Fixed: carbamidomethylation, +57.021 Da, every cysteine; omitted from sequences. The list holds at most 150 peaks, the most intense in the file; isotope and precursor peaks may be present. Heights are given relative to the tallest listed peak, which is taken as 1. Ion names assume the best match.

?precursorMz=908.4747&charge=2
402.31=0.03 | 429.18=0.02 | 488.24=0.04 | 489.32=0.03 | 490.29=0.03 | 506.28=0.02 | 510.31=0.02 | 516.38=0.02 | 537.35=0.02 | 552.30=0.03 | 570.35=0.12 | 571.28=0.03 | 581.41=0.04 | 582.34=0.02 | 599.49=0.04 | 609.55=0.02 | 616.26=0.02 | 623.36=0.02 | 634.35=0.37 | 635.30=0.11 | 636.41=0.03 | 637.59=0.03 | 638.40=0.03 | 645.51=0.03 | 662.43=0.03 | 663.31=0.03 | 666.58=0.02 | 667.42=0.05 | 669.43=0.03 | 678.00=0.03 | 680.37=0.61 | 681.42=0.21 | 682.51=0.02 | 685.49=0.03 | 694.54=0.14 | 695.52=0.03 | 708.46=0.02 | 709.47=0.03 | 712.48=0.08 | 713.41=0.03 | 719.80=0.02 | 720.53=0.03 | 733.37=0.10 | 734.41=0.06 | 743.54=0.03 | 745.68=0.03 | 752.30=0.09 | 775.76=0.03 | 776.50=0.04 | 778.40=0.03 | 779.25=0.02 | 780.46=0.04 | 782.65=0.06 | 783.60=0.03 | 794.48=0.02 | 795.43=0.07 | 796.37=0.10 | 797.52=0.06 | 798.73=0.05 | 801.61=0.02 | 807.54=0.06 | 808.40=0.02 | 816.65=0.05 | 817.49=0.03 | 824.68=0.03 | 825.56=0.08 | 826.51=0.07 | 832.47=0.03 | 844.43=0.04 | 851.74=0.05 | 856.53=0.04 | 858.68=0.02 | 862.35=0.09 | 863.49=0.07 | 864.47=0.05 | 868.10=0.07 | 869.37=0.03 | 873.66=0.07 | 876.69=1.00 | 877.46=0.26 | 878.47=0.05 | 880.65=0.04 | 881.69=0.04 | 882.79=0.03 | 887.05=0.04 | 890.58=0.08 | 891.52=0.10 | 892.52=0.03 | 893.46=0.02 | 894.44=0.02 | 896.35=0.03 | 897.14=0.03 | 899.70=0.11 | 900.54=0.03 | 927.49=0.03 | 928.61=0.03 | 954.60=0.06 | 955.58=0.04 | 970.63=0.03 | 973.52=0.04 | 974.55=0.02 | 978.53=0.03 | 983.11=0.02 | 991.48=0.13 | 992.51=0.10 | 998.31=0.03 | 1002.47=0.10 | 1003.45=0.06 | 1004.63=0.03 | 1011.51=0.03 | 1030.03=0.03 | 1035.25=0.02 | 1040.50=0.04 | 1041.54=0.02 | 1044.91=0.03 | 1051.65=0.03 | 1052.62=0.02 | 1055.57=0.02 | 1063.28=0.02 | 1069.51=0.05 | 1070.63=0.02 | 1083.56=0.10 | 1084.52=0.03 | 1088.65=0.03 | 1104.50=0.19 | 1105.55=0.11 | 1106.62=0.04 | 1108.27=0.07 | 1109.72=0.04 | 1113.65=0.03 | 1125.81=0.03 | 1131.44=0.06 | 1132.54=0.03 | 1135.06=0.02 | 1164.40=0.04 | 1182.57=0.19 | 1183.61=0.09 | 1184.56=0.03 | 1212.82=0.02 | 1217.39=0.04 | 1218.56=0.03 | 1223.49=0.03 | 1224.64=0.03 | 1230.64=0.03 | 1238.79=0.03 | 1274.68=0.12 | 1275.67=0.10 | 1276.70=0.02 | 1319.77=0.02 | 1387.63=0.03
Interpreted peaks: 429.18 is b4 | 537.35 is y4 | 634.35 is y5 | 635.30 is y5 isotope | 694.54 is y12++ | 712.48 is b7 | 713.41 is b7 isotope | 733.37 is y6 | 734.41 is y6 isotope | 825.56 is b8 | 844.43 is y7-H2O | 862.35 is y7 | 899.70 is precursor-H2O++ | 954.60 is b9 | 955.58 is b9 isotope | 991.48 is y8 | 992.51 is y8 isotope | 1083.56 is b10 | 1084.52 is b10 isotope | 1104.50 is y9 | 1105.55 is y9 isotope | 1182.57 is b11 | 1183.61 is b11 isotope | 1274.68 is y11 | 1275.67 is y11 isotope
Call: AIEDLGLLEEVPM[Oxidation]DKK
Chance of being right: 99%
Modified residues: oxidation on M13; Theoretical neutral mass: 1814.9336 Da; Backbone bonds with an ion: 8 of 15; From protein: Alpha-aminoadipic semialdehyde synthase, mitochondrial (CGI_10022642, K1Q1Q9); Protein's organism: Magallana gigas; Measured neutral mass: 1814.935 Da; Residues whose order the peaks leave open: A1-D4, G6-L7, M13-K16

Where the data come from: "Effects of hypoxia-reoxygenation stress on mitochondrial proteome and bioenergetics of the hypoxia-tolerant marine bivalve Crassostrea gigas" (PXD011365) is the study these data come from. The biological material was derived from Magallana gigas. Sample details: material: gill mitochondria; extract: phosphoprotein-enriched mitochondrial proteins. The digest was prepared with trypsin. Fragment ions were generated by CID. Fragment m/z values are accurate only to about 0.5.